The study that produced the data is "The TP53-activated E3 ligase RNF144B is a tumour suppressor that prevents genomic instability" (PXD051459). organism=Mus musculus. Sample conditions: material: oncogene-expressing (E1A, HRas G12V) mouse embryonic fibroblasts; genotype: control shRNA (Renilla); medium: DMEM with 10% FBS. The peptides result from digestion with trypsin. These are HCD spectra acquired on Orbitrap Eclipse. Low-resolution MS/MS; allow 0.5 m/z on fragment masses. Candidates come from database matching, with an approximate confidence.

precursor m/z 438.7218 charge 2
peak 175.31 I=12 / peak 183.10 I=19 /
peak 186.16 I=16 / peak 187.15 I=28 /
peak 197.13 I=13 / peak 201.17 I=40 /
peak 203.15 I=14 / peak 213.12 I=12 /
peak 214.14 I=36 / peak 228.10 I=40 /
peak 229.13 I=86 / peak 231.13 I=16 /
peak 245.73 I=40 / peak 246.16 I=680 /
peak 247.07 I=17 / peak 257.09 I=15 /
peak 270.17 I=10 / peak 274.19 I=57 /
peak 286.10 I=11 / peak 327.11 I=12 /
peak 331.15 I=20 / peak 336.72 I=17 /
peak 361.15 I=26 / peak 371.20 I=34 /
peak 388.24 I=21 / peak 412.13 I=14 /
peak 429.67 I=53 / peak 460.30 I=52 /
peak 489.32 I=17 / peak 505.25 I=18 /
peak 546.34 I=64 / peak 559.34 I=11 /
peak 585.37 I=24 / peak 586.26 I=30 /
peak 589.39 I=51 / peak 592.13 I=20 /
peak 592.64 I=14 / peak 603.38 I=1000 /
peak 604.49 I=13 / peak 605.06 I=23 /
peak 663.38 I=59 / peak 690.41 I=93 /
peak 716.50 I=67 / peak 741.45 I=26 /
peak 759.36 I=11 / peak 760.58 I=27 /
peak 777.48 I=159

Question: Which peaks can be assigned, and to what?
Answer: 246.16 = a2+; 331.15 = b3+; 546.34 = y5+; 603.38 = y6+; 604.49 = y6+ isotope; 716.50 = y7+

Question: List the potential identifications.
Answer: C(cam)IGGTNVR (confident)

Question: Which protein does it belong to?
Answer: Eukaryotic initiation factor 4A-I (Eif4a1, P60843), residues 134 to 141; number of other genes with the same peptide: 1.

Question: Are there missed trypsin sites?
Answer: None were missed.

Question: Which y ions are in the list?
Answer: y5, y6 and y7.